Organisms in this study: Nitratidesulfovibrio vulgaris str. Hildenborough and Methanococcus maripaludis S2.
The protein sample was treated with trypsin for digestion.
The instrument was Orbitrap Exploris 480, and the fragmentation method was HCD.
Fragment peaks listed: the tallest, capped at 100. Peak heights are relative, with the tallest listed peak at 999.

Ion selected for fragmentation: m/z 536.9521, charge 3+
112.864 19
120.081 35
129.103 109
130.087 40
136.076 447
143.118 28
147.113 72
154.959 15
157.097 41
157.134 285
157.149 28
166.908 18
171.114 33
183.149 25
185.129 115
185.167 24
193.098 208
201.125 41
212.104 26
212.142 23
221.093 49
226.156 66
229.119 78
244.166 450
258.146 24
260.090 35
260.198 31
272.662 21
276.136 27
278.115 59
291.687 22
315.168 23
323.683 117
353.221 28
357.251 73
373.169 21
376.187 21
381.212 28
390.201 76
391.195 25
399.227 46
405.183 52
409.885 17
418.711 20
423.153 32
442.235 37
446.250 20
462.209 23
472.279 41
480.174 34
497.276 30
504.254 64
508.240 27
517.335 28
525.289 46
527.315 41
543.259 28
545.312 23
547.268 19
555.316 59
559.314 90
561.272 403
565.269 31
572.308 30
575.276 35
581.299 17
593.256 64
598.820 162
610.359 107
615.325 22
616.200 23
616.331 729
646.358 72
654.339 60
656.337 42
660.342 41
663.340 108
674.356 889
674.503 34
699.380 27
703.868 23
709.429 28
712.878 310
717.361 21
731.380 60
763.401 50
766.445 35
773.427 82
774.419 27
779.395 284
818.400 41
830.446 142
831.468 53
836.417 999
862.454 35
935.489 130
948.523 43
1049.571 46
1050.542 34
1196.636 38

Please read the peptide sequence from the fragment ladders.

The precursor ion at m/z 536.9521 carries charge 3+, so its neutral mass is 1607.834 Da.

y-ion ladder, read starting at the C-terminus, from H2O plus a proton (19.018):
y1 147.113: +128.095 = K
y2 244.166: +97.053 = P
y3 357.251: +113.085 = L/I
y4 472.279: +115.028 = D
y5 559.314: +87.035 = S
y6 616.331: +57.017 = G
y7 779.395: +163.064 = Y
y8 836.417: +57.022 = G
y9 935.489: +99.072 = V
Step from the last y ion to MH+: 673.35 = an open gap

b ladder, starting at 1.007 for a proton, read from the N-terminus:
b2 276.136: +275.129 = perhaps F + Q, or K + M(+15.99) (order unknown)
b3 405.183: +129.047 = E
b4 504.254: +99.071 = V
b5 561.272: +57.018 = G
b6 674.356: +113.084 = L/I
b7 773.427: +99.071 = V
b8 830.446: +57.019 = G
b10 1050.542: +220.096 = perhaps G + Y (order unknown)

Reading, N- to C-terminus: [275.129 Da]EVGLVGYGSDLPK (unresolved stretches are given as masses). I and L are not distinguished.

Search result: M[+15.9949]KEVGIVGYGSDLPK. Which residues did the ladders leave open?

275.129 Da is M[+15.9949]K, whose residues add up to 275.130.
Whole peptide: calculated 1607.823 Da, measured 1607.834.

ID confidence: very strong
Labelled peaks: {"147.113": "y1", "244.166": "y2", "357.251": "y3", "472.279": "y4", "559.314": "y5", "616.331": "y6", "779.395": "y7", "390.201": "y7^2", "836.417": "y8", "418.711": "y8^2", "935.489": "y9", "276.136": "b2", "405.183": "b3", "504.254": "b4", "561.272": "b5", "674.356": "b6", "773.427": "b7", "830.446": "b8", "1050.542": "b10", "129.103": "y1-H2O", "130.087": "y1-NH3", "226.156": "y2-H2O", "818.400": "y8-H2O", "212.142": "b2-CH4SO", "497.276": "b5-CH4SO", "543.259": "b5-H2O", "610.359": "b6-CH4SO", "709.429": "b7-CH4SO", "766.445": "b8-CH4SO", "646.358": "a6", "143.118": "int(GI-CO)", "157.097": "int(VG)", "171.114": "int(GI)", "193.098": "int(GY-CO)", "201.125": "int(EV-CO)", "221.093": "int(GY)", "229.119": "int(EV)", "258.146": "int(KE)", "260.090": "int(GSD)", "278.115": "int(GYG)", "399.227": "int(EVGI)", "423.153": "int(YGSD)", "136.076": "Imm-Y"}
Further peaks fit a co-eluting peptide: AIVEFTGKMDLKEK [z=3] - b2 185.129, y4 517.335, y6 763.401, y8 948.523, y9 1049.571, y10 1196.636